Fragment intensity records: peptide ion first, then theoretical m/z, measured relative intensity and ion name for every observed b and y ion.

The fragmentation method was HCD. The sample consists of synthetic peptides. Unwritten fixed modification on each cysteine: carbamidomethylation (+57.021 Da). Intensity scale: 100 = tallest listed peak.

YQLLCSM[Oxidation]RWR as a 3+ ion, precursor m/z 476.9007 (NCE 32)
569.286, 100 "y_8++"
633.316, 39 "y_9++"
292.129, 30 "b_2+"
512.744, 28 "y_7++"
175.119, 11 "y_1+"
456.202, 10 "y_6++"
361.198, 3 "y_2+"
405.213, 3 "b_3+"
376.187, 2 "y_5++"

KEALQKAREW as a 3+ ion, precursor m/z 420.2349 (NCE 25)
565.801, 100 "y_9++"
561.278, 67 "y_4+"
501.280, 41 "y_8++"
409.219, 33 "y_6++"
689.373, 33 "y_5+"
442.266, 19 "b_4+"
345.190, 11 "y_5++"
490.241, 11 "y_3+"
465.761, 7 "y_7++"
570.325, 7 "b_5+"
329.182, 4 "b_3+"
527.804, 4 "b_9++"
817.432, 4 "y_6+"

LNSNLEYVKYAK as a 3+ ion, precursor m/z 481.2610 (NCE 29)
900.483, 100 "y_7+"
664.846, 95 "y_11++"
771.440, 95 "y_6+"
607.824, 90 "y_10++"
228.134, 59 "b_2+"
507.287, 59 "y_8++"
147.113, 51 "y_1+"
381.213, 49 "y_3+"
509.308, 44 "y_4+"
564.308, 44 "y_9++"
1013.567, 41 "y_8+"
612.817, 27 "b_10++"
218.150, 24 "y_2+"
315.166, 20 "b_3+"
450.745, 15 "y_7++"
386.224, 12 "y_6++"

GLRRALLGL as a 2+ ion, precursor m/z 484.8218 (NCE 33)
189.123, 100 "y_2+"
132.102, 44 "y_1+"
390.764, 25 "b_7++"
419.275, 25 "b_8++"
171.113, 19 "b_2+"
302.207, 19 "y_3+"
334.222, 19 "b_6++"
242.161, 12 "b_4++"
277.680, 12 "b_5++"
399.769, 12 "y_7++"
642.430, 12 "y_6+"

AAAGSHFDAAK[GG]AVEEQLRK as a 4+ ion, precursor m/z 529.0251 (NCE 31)
657.673, 100 "y_17+++"
681.352, 30 "y_18+++"
143.081, 25 "b_2+"
633.994, 24 "y_16+++"
802.442, 18 "y_6+"
585.976, 10 "y_14+++"
736.397, 9 "y_12++"
809.931, 9 "y_13++"
901.510, 9 "y_7+"
972.547, 9 "y_8+"
673.399, 8 "y_5+"
614.987, 6 "y_15+++"
757.326, 6 "b_8+"
486.777, 5 "y_8++"
571.273, 5 "b_11++"
147.113, 4 "y_1+"
451.259, 4 "y_7++"
544.357, 4 "y_4+"
607.846, 4 "y_9++"
643.365, 4 "y_10++"
678.883, 4 "y_11++"
878.460, 3 "y_14++"
214.119, 2 "b_3+"
271.140, 2 "b_4+"
303.214, 2 "y_2+"
401.725, 2 "y_6++"
416.298, 2 "y_3+"
828.363, 2 "b_9+"